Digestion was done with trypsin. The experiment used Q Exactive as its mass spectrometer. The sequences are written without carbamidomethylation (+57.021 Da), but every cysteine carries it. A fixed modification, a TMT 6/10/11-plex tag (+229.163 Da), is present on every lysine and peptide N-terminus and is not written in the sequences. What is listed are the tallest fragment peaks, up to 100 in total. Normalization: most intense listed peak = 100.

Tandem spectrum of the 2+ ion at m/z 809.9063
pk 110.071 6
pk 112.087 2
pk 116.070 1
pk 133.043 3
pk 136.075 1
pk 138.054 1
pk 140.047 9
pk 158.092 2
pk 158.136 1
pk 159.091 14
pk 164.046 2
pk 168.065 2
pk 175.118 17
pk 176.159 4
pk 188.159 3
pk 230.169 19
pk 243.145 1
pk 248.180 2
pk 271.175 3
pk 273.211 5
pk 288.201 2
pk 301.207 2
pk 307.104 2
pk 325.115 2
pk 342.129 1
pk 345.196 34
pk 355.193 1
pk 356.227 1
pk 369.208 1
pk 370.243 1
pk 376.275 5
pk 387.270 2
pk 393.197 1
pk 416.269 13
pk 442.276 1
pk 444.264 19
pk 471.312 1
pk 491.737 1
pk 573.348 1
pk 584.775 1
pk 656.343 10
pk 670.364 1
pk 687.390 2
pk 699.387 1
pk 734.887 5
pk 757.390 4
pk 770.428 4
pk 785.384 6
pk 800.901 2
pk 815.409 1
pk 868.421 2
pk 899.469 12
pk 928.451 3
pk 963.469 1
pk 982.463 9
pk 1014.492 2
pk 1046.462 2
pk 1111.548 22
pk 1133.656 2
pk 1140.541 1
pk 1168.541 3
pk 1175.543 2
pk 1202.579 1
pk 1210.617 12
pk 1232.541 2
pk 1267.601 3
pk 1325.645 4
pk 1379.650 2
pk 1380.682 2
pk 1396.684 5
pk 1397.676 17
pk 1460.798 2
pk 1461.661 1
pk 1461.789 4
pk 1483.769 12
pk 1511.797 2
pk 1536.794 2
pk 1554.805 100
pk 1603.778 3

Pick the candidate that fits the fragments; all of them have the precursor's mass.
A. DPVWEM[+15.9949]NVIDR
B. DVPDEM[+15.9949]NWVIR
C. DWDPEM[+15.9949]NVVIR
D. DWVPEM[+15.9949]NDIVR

B, which is DVPDEM[+15.9949]NWVIR. Matched ions (b and y): 2 for A, 13 for B, 5 for C and 4 for D.

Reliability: 99%
Explained peaks: Imm-R-NH3 = 112.087; y1-NH3+ = 158.092; Imm-W = 159.091; y1+ = 175.118; cleaved tag = 230.169; y2-NH3+ = 271.175; y2+ = 288.201; internal PDE = 342.129; b1+ = 345.196; y3-NH3+ = 370.243; y3+ = 387.270; a2+ = 416.269; b2+ = 444.264; y4+ = 573.348; b4+ = 656.343; y5-NH3+ = 670.364; y5+ = 687.390; a5+ = 757.390; y6-CH4SO+ = 770.428; b5+ = 785.384; parent-H2O++ = 800.901; b6-CH4SO+ = 868.421; y7-CH4SO+ = 899.469; y7+ = 963.469; b7-CH4SO+ = 982.463; y8-CH4SO+ = 1014.492; b7+ = 1046.462; y9-CH4SO+ = 1111.548; b8-CH4SO+ = 1168.541; y9+ = 1175.543; y10-CH4SO+ = 1210.617; b8+ = 1232.541